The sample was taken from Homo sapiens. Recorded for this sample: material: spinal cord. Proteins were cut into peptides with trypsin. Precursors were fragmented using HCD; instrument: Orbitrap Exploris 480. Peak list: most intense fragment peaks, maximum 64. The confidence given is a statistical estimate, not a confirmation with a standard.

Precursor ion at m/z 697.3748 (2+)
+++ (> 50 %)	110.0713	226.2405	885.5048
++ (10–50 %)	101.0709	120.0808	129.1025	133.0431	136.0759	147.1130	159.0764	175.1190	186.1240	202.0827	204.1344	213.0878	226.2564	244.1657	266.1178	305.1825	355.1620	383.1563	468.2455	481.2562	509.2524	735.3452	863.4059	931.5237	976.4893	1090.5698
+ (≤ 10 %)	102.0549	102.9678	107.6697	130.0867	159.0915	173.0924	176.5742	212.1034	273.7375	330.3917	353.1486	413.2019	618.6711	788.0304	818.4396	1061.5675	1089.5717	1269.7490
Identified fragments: y1 +K at 147.1130; y2 +G at 204.1344; y3 +T at 305.1825; y8 at 885.5048; b4 at 509.2524; b6 +PE at 735.3452; b7 +Q at 863.4059; b8 +L at 976.4893; b9 +I at 1089.5717; y1-H2O at 129.1025; y1-NH3 at 130.0867; y2-H2O at 186.1240; b3-NH3 at 355.1620; a4 at 481.2562; internal-PEQL at 468.2455; imm(Q) at 101.0709; imm(E) at 102.0549; imm(H) at 110.0713; imm(F) at 120.0808; b9 isotope at 1090.5698
Proposed peptide: Q[-17.0265]LFHPEQLITGK
Certainty: moderate
Next best: -